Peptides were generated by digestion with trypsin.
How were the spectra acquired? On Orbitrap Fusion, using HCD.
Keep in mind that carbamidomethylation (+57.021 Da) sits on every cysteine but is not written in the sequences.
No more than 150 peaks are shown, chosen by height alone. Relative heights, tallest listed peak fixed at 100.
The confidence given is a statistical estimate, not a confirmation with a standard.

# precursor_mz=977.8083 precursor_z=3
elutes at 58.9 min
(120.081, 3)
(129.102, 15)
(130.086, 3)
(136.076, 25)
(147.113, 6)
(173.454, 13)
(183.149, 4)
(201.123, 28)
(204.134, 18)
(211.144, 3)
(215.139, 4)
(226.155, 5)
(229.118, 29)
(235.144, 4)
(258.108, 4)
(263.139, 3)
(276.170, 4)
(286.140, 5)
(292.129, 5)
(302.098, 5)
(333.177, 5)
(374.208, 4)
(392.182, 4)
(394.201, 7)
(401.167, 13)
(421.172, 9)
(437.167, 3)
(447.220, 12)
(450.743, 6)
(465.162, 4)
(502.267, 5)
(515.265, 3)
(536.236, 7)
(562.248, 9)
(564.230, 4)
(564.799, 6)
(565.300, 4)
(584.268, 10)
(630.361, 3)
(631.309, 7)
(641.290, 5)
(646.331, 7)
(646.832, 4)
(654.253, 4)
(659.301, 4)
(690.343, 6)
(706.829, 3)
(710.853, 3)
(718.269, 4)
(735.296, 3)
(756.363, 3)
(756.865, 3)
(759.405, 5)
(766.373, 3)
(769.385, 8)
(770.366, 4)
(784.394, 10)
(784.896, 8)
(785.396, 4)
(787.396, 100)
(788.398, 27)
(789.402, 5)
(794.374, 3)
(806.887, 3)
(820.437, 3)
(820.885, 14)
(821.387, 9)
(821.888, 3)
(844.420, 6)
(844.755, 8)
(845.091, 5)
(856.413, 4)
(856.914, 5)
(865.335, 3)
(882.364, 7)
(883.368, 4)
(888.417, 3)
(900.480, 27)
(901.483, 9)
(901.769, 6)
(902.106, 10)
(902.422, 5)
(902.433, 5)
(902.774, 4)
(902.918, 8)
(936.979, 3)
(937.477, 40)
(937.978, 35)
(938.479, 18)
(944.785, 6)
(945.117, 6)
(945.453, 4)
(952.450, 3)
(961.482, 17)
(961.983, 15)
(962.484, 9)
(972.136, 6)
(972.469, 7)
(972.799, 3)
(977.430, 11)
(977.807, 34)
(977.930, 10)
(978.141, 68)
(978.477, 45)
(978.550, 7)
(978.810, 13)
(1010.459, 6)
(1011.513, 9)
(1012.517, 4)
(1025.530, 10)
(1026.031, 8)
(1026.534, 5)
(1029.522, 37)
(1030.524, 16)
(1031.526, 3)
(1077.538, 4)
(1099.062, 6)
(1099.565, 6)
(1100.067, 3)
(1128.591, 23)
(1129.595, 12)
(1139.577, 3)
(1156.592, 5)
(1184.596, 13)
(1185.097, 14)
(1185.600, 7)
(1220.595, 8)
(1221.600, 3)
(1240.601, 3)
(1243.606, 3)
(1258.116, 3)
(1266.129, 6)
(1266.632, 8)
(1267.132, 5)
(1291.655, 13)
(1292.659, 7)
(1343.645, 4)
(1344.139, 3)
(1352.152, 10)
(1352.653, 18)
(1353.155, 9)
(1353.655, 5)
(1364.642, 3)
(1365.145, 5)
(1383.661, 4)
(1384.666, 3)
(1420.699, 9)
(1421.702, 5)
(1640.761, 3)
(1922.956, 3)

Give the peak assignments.
147.113: y1
204.134: y2
333.177: y3
447.220: y4
562.248: y5
690.343: y6
787.396: y7
394.201: y7++
900.480: y8
450.743: y8++
1029.522: y9
515.265: y9++
1128.591: y10
564.799: y10++
1291.655: y11
646.331: y11++
1420.699: y12
710.853: y12++
856.413: y14++
961.482: y16++
1025.530: y17++
1099.062: y18++
1184.596: y20++
1266.129: y21++
1352.152: y23++
901.769: y23+++
944.785: y24+++
229.118: b2
286.140: b3
401.167: b4
564.230: b5
735.296: b7
882.364: b8
1010.459: b9
1220.595: b11
1383.661: b12
756.363: b13++
1640.761: b14
820.885: b14++
902.422: b15++
1364.642: b23++
129.102: y1-H2O
130.086: y1-NH3
769.385: y7-H2O
770.366: y7-NH3
1011.513: y9-H2O
766.373: y13-NH3++
1343.645: y23-NH3++
718.269: b7-NH3
865.335: b8-NH3
201.123: a2
536.236: a5
972.136: precursor-NH3+++
977.807: precursor+++
183.149: internal PI-CO
211.144: internal PI
226.155: internal KP
235.144: internal YV-CO
258.108: internal QE
263.139: internal YV
276.170: internal FK
292.129: internal YQ
302.098: internal EGD
374.208: internal PIY
392.182: internal EYV
421.172: internal YQE
465.162: internal EGDY
502.267: internal PIYQ
584.268: internal PKDNE
631.309: internal PIYQE
641.290: internal PKDNEG
794.374: internal PIYQEY
120.081: imm F
136.076: imm Y
565.300: y10++ M+1
646.832: y11++ M+1
756.865: b13++ M+1
788.398: y7 M+1
789.402: y7 M+2
821.387: b14++ M+1
821.888: b14++ M+2
856.914: y14++ M+1
883.368: b8 M+1
901.483: y8 M+1
902.106: y23+++ M+1
902.433: y23+++ M+2
902.774: y23+++ M+3
902.918: b15++ M+1
945.117: y24+++ M+1
945.453: y24+++ M+2
961.983: y16++ M+1
962.484: y16++ M+2
972.469: precursor-NH3+++ M+1
972.799: precursor-NH3+++ M+2
978.141: precursor+++ M+1
978.477: precursor+++ M+2
978.810: precursor+++ M+3
1012.517: y9-H2O M+1
1026.031: y17++ M+1
1026.534: y17++ M+2
1030.524: y9 M+1
1031.526: y9 M+2
1099.565: y18++ M+1
1100.067: y18++ M+2
1129.595: y10 M+1
1185.097: y20++ M+1
1185.600: y20++ M+2
1221.600: b11 M+1
1266.632: y21++ M+1
1267.132: y21++ M+2
1292.659: y11 M+1
1344.139: y23-NH3++ M+1
1352.653: y23++ M+1
1353.155: y23++ M+2
1353.655: y23++ M+3
1365.145: b23++ M+1
1384.666: b12 M+1
1421.702: y12 M+1

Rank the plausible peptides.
{"VEGDYGNFKPIYQEYVELPKDNEGK": "near certain, 99%"}